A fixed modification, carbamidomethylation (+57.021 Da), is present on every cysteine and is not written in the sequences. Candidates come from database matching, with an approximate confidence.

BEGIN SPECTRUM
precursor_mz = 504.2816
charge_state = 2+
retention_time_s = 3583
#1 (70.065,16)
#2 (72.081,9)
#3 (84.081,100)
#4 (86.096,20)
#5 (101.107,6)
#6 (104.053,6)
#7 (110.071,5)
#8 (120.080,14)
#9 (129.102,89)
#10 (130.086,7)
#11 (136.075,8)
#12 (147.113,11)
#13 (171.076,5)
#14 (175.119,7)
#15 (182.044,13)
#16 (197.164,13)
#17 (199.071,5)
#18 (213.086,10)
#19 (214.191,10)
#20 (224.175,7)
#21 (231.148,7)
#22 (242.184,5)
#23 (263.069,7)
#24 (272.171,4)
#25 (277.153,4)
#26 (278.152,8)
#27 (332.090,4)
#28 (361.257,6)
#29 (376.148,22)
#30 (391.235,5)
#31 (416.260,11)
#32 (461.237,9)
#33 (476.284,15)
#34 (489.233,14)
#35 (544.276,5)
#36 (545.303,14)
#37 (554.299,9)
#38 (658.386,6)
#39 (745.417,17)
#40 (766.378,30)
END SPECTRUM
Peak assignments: y1 +K at 147.113 | y2 +M at 278.152 | y3 +L at 391.235 | y4 +Y at 554.299 | y6 +PD at 766.378 | b2 +KL at 242.184 | y1-H2O at 129.102 | y1-NH3 at 130.086 | b2-H2O at 224.175 | a1 at 101.107 | a2 at 214.191 | int(PDY) at 376.148 | int(LPDY) at 489.233 | Imm-P at 70.065 | Imm-K-NH3 at 84.081 | Imm-L/I at 86.096 | Imm-M at 104.053 | Imm-Y at 136.075
Rank 1: KLPDYLMK
Match confidence: 0.99
Modified residues: none | Formula: C47H78N10O12S | Precursor mass error: -3.5 ppm | Bonds covered: 5 of 7 | From protein: Mitochondria-eating protein (MEDL_28628, A0A8S3S2N4) | Residues: 352-359

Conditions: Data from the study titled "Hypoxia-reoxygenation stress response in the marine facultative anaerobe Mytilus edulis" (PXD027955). Taxonomy: Mytilus edulis. Sample details: material: digestive gland mitochondria; extract: phosphoprotein enrichment; treatment: hypoxia-reoxygenation (10 min anoxia, 15 min reoxygenation). Proteins were proteolysed with trypsin. Instrument used: Q Exactive.